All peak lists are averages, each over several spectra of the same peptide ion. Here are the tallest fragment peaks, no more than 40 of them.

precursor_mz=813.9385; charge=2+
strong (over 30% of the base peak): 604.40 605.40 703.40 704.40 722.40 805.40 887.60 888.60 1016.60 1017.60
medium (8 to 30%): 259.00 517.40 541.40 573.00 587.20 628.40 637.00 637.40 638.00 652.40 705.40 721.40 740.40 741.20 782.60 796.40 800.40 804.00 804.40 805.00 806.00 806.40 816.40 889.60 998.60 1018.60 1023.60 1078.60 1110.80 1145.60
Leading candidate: Q(-17.03)LEEKEALVSQLTR (0.99)
Mods: cyclisation to pyroglutamate on Q1; Molecular formula: C70H119N19O25; Monoisotopic mass: 1625.8625 Da; Matched intensity: 65%
Labelled peaks: 517.40 -> y4, 604.40 -> y5, 703.40 -> y6, 816.40 -> y7, 887.60 -> y8, 1016.60 -> y9, 573.00 -> y10 2+, 637.40 -> y11 2+, 740.40 -> b6, 1023.60 -> b9, 998.60 -> y9-H2O, 722.40 -> b6-H2O, 805.40 -> precursor-H2O 2+, 605.40 -> y5 M+1, 704.40 -> y6 M+1, 888.60 -> y8 M+1, 1017.60 -> y9 M+1

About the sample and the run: The sample was taken from Danio rerio. Fragmentation technique: CID. Fragments were measured at unit resolution, so match them within 0.5 m/z.